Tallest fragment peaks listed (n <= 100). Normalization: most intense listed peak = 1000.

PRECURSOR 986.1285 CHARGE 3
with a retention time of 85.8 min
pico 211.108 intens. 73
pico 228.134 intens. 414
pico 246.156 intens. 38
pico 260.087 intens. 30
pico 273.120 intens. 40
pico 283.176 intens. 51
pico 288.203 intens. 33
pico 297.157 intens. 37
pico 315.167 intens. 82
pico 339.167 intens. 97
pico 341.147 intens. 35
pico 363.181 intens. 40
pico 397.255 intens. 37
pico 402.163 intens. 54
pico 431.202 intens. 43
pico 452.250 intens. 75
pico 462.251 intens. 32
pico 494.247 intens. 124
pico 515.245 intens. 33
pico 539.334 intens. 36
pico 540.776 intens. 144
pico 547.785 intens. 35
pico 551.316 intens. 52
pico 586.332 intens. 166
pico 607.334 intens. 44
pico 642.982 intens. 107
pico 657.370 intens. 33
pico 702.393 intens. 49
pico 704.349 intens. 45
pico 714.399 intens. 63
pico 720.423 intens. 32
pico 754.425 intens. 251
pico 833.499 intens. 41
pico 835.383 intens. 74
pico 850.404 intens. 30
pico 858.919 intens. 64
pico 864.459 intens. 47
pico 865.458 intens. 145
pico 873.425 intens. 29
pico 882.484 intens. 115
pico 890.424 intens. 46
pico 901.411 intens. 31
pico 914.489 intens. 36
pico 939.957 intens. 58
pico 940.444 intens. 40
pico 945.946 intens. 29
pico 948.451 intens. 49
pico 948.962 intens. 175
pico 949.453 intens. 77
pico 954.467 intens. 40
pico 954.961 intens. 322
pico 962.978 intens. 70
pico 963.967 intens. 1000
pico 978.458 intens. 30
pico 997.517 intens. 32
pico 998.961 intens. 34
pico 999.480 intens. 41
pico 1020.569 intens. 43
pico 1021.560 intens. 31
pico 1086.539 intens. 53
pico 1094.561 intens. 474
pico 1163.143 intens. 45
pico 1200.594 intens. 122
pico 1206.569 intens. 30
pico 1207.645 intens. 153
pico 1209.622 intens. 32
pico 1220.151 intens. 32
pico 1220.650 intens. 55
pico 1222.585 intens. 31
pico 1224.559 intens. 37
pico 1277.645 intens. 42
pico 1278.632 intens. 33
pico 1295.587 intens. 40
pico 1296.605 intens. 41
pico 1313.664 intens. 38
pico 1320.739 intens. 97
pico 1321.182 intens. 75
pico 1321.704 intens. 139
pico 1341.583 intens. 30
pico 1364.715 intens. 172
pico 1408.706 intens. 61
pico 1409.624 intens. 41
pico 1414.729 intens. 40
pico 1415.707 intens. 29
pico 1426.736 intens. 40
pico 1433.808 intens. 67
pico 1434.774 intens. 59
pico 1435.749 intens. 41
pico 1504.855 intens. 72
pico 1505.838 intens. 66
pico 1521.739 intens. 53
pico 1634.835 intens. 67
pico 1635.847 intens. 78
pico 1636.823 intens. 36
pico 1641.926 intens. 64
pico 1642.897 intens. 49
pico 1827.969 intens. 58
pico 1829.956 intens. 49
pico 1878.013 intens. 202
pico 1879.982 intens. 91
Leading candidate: ASNWSTTGFGQGQGYTINVPWNQVGMR
Confidence in the match: probable, 90%
Calculated monoisotopic mass: 2955.3722 Da; Precursor error: -2.9 ppm; Matched intensity: 9%; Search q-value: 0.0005; Protein match: Protein deacetylase HDAC6 (HDAC6, Q9UBN7); Stretches of unproven order: A1-N3, W4-Q13, G14-Y15, N22-Q23, G25-R27
Peaks accounted for: 273.120 -> b3, 363.181 -> y3, 462.251 -> y4, 494.247 -> y8++, 704.349 -> y6, 873.425 -> y15-NH3++, 890.424 -> y7, 1086.539 -> y9, 1200.594 -> y10, 1313.664 -> y11, 1414.729 -> y12, 1634.835 -> y14, 1635.847 -> y14 isotope

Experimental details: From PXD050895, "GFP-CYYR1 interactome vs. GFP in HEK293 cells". Sampled organism(s): Homo sapiens. Experimental condition: strain: HEK293; material: cell lysate; extract: GFP-Trap affinity pull-down. Protease for the digest: trypsin. The measurements used Q Exactive HF-X as the mass spectrometer and HCD for fragmentation.